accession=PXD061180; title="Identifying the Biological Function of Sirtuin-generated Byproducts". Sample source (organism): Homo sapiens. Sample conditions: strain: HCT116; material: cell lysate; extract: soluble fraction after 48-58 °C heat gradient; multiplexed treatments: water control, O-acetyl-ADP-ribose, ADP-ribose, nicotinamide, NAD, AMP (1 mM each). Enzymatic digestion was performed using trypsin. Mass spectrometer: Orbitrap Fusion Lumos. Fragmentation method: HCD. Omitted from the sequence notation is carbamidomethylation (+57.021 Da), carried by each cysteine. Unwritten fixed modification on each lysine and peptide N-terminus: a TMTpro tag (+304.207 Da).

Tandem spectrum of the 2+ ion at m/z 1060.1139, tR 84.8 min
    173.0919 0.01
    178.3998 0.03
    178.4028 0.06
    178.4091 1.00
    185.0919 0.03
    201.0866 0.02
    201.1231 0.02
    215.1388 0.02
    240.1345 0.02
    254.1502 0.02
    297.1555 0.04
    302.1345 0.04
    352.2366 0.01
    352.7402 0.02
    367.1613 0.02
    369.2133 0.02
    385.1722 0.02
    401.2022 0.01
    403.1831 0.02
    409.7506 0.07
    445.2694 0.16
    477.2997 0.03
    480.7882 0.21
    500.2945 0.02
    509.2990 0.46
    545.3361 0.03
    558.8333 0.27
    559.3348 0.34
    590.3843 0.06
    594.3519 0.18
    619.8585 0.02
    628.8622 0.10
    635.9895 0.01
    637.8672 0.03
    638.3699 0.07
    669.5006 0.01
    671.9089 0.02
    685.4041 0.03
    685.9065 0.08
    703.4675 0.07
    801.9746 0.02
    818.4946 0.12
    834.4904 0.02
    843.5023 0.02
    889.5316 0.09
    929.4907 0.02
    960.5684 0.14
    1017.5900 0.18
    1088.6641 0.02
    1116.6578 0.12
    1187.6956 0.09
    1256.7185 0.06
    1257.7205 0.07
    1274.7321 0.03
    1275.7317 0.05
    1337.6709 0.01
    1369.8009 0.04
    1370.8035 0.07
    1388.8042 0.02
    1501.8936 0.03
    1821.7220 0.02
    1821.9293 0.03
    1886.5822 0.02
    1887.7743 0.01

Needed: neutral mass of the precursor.
2118.213 Da; that is (m/z − 1.00728) times 2.

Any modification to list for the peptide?
The answer is no.

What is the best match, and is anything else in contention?
TALLDAAGVASLLTTAEVV
Estimated confidence: almost certain
Next best: n/a

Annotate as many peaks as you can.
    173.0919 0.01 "?"
    178.3998 0.03 "?"
    178.4028 0.06 "?"
    178.4091 1.00 "?"
    185.0919 0.03 "?"
    201.0866 0.02 "?"
    201.1231 0.02 "?"
    215.1388 0.02 "?"
    240.1345 0.02 "?"
    254.1502 0.02 "?"
    297.1555 0.04 "?"
    302.1345 0.04 "internal TAE"
    352.2366 0.01 "?"
    352.7402 0.02 "?"
    367.1613 0.02 "?"
    369.2133 0.02 "?"
    385.1722 0.02 "?"
    401.2022 0.01 "internal TAEV"
    403.1831 0.02 "internal TTAE"
    409.7506 0.07 "?"
    445.2694 0.16 "?"
    477.2997 0.03 "b2"
    480.7882 0.21 "?"
    500.2945 0.02 "?"
    509.2990 0.46 "?"
    545.3361 0.03 "?"
    558.8333 0.27 "?"
    559.3348 0.34 "?"
    590.3843 0.06 "b3"
    594.3519 0.18 "?"
    619.8585 0.02 "?"
    628.8622 0.10 "?"
    635.9895 0.01 "?"
    637.8672 0.03 "?"
    638.3699 0.07 "?"
    669.5006 0.01 "?"
    671.9089 0.02 "?"
    685.4041 0.03 "?"
    685.9065 0.08 "?"
    703.4675 0.07 "b4"
    801.9746 0.02 "?"
    818.4946 0.12 "b5"
    834.4904 0.02 "?"
    843.5023 0.02 "?"
    889.5316 0.09 "b6"
    929.4907 0.02 "?"
    960.5684 0.14 "b7"
    1017.5900 0.18 "b8"
    1088.6641 0.02 "a9"
    1116.6578 0.12 "b9"
    1187.6956 0.09 "b10"
    1256.7185 0.06 "b11-H2O"
    1257.7205 0.07 "b11-H2O 13C"
    1274.7321 0.03 "b11"
    1275.7317 0.05 "?"
    1337.6709 0.01 "?"
    1369.8009 0.04 "b12-H2O"
    1370.8035 0.07 "?"
    1388.8042 0.02 "?"
    1501.8936 0.03 "?"
    1821.7220 0.02 "?"
    1821.9293 0.03 "?"
    1886.5822 0.02 "?"
    1887.7743 0.01 "?"

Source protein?
60 kDa heat shock protein, mitochondrial (HSPD1, P10809), residues 527 to 545.

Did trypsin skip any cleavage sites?
Missed cleavages: none.